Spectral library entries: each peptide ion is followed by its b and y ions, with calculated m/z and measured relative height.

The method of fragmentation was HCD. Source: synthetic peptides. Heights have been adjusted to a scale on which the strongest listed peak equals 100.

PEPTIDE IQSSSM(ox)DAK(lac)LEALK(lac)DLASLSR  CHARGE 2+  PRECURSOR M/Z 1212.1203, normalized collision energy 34
175.119(100%) (y1)
242.150(35%) (b2)
329.182(19%) (b3)
761.415(12%) (y7)
961.531(17%) (y8)
1145.652(19%) (y10)
1274.695(22%) (y11)
1387.779(13%) (y12)

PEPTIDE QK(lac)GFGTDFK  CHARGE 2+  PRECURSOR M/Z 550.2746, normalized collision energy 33
147.113(100%) (y1)
294.181(67%) (y2)
329.182(17%) (b2)
409.208(11%) (y3)
510.256(11%) (y4)
567.277(46%) (y5)
714.346(22%) (y6)
771.367(70%) (y7)

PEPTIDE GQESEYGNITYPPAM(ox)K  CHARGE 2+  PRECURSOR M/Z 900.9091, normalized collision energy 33
147.113(4%) (y1)
186.087(15%) (b2)
294.148(4%) (y2)
315.130(3%) (b3)
365.185(2%) (y3)
402.162(2%) (b4)
462.238(16%) (y4)
559.291(100%) (y5)
722.354(8%) (y6)
823.402(13%) (y7)
1050.529(2%) (y9)
1107.550(6%) (y10)
1270.614(4%) (y11)
1486.688(2%) (y13)